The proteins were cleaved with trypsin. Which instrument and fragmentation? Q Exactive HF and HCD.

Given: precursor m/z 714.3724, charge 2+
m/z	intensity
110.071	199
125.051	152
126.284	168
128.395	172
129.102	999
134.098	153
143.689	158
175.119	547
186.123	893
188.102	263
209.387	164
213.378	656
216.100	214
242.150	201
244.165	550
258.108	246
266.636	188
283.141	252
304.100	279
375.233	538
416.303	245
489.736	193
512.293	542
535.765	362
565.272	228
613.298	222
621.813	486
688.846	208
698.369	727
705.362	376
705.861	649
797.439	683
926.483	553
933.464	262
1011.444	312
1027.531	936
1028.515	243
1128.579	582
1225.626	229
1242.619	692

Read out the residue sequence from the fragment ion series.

Charge 2+ and m/z 714.3724 put the neutral mass of the precursor at 1426.730 Da.

y ions, from the C-terminus, starting at water plus a proton (19.018):
y1 175.119: +156.101 = R
y3 375.233: +200.114 = possibly L/I + S, or T + V
y4 512.293: +137.060 = H
y5 698.369: +186.076 = W
y6 797.439: +99.070 = V
y7 926.483: +129.044 = E
y8 1027.531: +101.048 = T
y9 1128.579: +101.048 = T
y10 1242.619: +114.040 = N
Remainder from the last y ion to MH+: 185.12 = possibly G + K

That gives {185.12}NTTEVWH{200.114}R; these steps do not settle the rest.

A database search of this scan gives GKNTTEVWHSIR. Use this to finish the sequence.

GK accounts for the 185.12 gap (calc. 185.116).
SI accounts for the 200.114 gap (calc. 200.116).
The peptide's calculated mass is 1426.732 Da.

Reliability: 0.99
Assignments: [(175.119, "y1+"), (375.233, "y3+"), (512.293, "y4+"), (698.369, "y5+"), (797.439, "y6+"), (926.483, "y7+"), (1027.531, "y8+"), (1128.579, "y9+"), (1242.619, "y10+"), (621.813, "y10++"), (186.123, "b2+"), (283.141, "b3-NH3+"), (613.298, "b6-H2O+"), (705.362, "parent-H2O++"), (705.861, "parent-NH3++"), (110.071, "immonium H")]